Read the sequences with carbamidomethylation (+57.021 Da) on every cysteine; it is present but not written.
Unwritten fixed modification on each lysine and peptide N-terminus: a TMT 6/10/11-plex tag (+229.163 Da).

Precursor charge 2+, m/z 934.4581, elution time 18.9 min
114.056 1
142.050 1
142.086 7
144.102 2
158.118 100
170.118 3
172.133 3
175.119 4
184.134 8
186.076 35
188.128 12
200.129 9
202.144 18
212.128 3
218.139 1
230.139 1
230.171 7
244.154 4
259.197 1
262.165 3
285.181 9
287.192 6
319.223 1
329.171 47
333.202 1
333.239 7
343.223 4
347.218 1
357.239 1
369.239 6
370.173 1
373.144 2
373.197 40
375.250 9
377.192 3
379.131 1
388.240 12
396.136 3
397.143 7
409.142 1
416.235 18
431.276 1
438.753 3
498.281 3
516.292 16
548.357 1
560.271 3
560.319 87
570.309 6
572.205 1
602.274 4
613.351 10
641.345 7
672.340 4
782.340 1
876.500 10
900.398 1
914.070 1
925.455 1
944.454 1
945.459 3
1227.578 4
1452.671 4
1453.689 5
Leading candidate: GEPGAPGENGTP[Oxidation]GQAGAR
Probability: 0.35
Neutral mass: 1866.902 Da
Peak labels:
114.056 1 n/a
142.050 1 n/a
142.086 7 n/a
144.102 2 n/a
158.118 100 n/a
170.118 3 n/a
172.133 3 n/a
175.119 4 y1
184.134 8 n/a
186.076 35 n/a
188.128 12 n/a
200.129 9 n/a
202.144 18 n/a
212.128 3 n/a
218.139 1 n/a
230.139 1 n/a
230.171 7 cleaved tag
244.154 4 n/a
259.197 1 a1
262.165 3 n/a
285.181 9 n/a
287.192 6 b1
319.223 1 n/a
329.171 47 n/a
333.202 1 n/a
333.239 7 n/a
343.223 4 n/a
347.218 1 n/a
357.239 1 n/a
369.239 6 n/a
370.173 1 n/a
373.144 2 n/a
373.197 40 n/a
375.250 9 n/a
377.192 3 n/a
379.131 1 n/a
388.240 12 a2
396.136 3 n/a
397.143 7 n/a
409.142 1 n/a
416.235 18 b2
431.276 1 n/a
438.753 3 n/a
498.281 3 n/a
516.292 16 n/a
548.357 1 n/a
560.271 3 n/a
560.319 87 n/a
570.309 6 b4
572.205 1 n/a
602.274 4 n/a
613.351 10 a5
641.345 7 b5
672.340 4 y7
782.340 1 n/a
876.500 10 n/a
900.398 1 n/a
914.070 1 n/a
925.455 1 parent-H2O++
944.454 1 y10
945.459 3 n/a
1227.578 4 y13
1452.671 4 n/a
1453.689 5 n/a

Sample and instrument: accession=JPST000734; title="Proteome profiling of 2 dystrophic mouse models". The sample was sourced from Mus musculus. The sample: strain: C57BL/6 background; material: tibialis anterior muscle; health: mixed: healthy and Duchenne muscular dystrophy models; time: 16 weeks of age; multiplexed genotypes: wild type, mdx, mdx52 (3 mice each); fraction: IEF fraction 46. Peptides were produced with trypsin as the protease. Instrument and fragmentation method: Q Exactive, HCD.